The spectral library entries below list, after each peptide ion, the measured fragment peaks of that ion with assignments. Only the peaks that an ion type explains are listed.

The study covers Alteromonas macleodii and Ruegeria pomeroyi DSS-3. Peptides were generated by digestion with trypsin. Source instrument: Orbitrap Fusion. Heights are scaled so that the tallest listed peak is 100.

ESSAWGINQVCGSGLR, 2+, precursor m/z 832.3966
159.077 7 int(SA)
159.091 36 imm W
171.113 5 int(GI)
175.119 17 y_1
189.087 4 a_2
199.071 6 b_2-H2O
217.082 5 b_2
228.135 4 int(IN)
243.111 5 int(NQ)
244.109 8 int(WG)
258.125 6 int(AW)
286.103 20 b_3-H2O
288.203 8 y_2
304.114 8 b_3
345.155 4 int(SAW)
345.223 7 y_3
347.157 4 a_4
357.140 24 b_4-H2O
375.149 8 b_4
402.174 4 int(SAWG)
489.279 13 y_5
533.233 7 a_5
543.220 10 b_5-H2O
561.232 4 b_5
592.286 32 y_6
600.238 13 b_6-H2O
618.246 7 b_6
645.322 4 y_12^2+
691.355 22 y_7
802.384 4 y_8-NH3
819.413 17 y_8
916.432 8 y_9-NH3
933.455 70 y_9
1046.537 20 y_10
1086.532 8 y_11-NH3
1103.561 100 y_11
1289.640 32 y_12
1290.642 32 y_12 iso1
1360.682 5 y_13
Assignment confidence: 0.99